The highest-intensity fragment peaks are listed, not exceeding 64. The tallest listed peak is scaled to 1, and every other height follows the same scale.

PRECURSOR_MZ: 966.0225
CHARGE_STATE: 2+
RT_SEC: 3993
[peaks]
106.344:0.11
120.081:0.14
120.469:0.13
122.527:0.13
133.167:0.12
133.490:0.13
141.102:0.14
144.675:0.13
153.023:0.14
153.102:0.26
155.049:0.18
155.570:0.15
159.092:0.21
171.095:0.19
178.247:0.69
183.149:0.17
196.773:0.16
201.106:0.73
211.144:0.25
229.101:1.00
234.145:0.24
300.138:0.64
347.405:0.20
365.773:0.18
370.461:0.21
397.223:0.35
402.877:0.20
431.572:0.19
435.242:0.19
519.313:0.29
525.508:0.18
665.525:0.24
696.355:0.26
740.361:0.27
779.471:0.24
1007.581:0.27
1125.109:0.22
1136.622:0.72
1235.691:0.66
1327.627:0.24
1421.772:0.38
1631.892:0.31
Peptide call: PMAPLWVEDIFLTAISK (confidence 99%)
Molecular formula: C92H143N19O24S | Precursor mass error: +1.6 ppm | Share of listed intensity explained: 58% | Bonds covered: 9 of 16 | Residues the ladder does not order: P1-M2, P4-L5, D9-I10, F11-L12, T13-I15, S16-K17
Explained peaks: y2 234.145, y5 519.313, y7 779.471, y9 1007.581, y10 1136.622, y11 1235.691, y12 1421.772, b2 229.101, b3 300.138, b6 696.355, a2 201.106, int(PL-CO) 183.149, int(PL) 211.144, int(PLW) 397.223, int(PLWVED) 740.361, immonium F 120.081, immonium W 159.092

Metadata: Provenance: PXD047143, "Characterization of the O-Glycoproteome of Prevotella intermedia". Derived from Prevotella intermedia ATCC 25611 = DSM 20706. Protease for the digest: trypsin. Note that the instrument was Orbitrap Fusion Lumos.